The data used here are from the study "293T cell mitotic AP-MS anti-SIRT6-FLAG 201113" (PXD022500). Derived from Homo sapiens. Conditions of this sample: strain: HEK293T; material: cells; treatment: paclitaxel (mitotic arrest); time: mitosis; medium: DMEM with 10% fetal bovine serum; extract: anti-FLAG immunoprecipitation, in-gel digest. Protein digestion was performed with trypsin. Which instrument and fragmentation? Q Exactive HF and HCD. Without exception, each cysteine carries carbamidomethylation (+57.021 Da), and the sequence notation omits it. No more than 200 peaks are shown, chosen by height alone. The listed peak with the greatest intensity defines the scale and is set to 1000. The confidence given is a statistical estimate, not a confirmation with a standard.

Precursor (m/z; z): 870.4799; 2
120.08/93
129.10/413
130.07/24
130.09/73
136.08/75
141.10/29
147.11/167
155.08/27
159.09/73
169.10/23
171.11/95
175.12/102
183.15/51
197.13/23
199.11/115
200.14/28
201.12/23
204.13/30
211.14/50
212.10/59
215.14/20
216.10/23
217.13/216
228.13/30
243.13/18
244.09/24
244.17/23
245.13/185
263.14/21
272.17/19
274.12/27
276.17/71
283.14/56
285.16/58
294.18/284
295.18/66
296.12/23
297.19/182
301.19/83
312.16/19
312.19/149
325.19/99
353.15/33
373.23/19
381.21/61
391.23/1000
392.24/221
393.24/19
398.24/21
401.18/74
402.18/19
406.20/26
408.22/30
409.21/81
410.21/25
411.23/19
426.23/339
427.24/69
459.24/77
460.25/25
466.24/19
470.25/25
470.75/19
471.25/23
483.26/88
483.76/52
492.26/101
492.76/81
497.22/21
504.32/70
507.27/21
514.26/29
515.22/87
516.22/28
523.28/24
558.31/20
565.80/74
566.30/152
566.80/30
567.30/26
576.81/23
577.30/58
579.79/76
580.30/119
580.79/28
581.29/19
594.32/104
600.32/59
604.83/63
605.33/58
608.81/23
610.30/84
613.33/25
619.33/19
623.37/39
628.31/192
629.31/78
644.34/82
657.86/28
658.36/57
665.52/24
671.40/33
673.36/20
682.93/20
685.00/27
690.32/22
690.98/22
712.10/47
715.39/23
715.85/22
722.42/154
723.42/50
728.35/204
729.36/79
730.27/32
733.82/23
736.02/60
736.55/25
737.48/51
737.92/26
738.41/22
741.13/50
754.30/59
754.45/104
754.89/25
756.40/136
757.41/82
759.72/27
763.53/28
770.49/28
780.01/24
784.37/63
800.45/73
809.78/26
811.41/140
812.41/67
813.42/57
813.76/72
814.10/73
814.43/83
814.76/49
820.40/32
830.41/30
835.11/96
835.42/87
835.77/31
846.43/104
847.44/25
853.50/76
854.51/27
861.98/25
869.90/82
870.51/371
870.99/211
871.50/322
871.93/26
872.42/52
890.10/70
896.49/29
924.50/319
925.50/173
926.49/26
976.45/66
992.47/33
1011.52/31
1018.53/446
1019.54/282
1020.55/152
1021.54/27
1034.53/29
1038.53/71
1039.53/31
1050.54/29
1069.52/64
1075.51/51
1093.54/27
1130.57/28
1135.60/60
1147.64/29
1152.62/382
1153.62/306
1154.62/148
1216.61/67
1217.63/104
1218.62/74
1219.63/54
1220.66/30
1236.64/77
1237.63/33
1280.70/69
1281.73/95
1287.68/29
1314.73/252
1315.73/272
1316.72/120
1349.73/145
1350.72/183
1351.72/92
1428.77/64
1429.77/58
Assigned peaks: 120.08 (imm(F)), 129.10 (y_1-H2O), 130.09 (y_1-NH3), 147.11 (y_1), 159.09 (imm(W)), 171.11 (a_2), 199.11 (b_2), 276.17 (y_2-H2O), 283.14 (int(NPA)), 294.18 (y_2), 295.18 (y_2 isotope), 297.19 (int(PAK)), 312.19 (b_3), 325.19 (int(PLN)), 373.23 (y_3-H2O), 391.23 (y_3), 392.24 (y_3 isotope), 393.24 (y_3 2nd isotope), 398.24 (a_4), 408.22 (b_4-H2O), 409.21 (b_4-NH3), 410.21 (b_4-NH3 isotope), 426.23 (b_4), 427.24 (b_4 isotope), 504.32 (y_4), 515.22 (int(PGSSW)), 516.22 (int(PGSSW) isotope), 523.28 (b_5), 577.30 (b_6-NH3), 594.32 (b_6), 610.30 (b_12-NH3 2+), 628.31 (int(PGSSWI)), 629.31 (int(PGSSWI) isotope), 657.86 (y_12 2+), 722.42 (b_7), 723.42 (b_7 isotope), 861.98 (parent-NH3 2+), 1018.53 (y_9), 1019.54 (y_9 isotope), 1020.55 (y_9 2nd isotope), 1236.64 (b_12), 1237.63 (b_12 isotope), 1314.73 (y_12), 1315.73 (y_12 isotope), 1316.72 (y_12 2nd isotope), 1349.73 (b_13), 1350.72 (b_13 isotope), 1351.72 (b_13 2nd isotope), 1428.77 (y_13), 1429.77 (y_13 isotope)
Peptide: TPLNPAKPGSSWIPFK
Match confidence: high, 99%
Explained intensity: 43%
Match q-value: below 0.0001
Residues the ladder does not order: T1-P2, P8-W12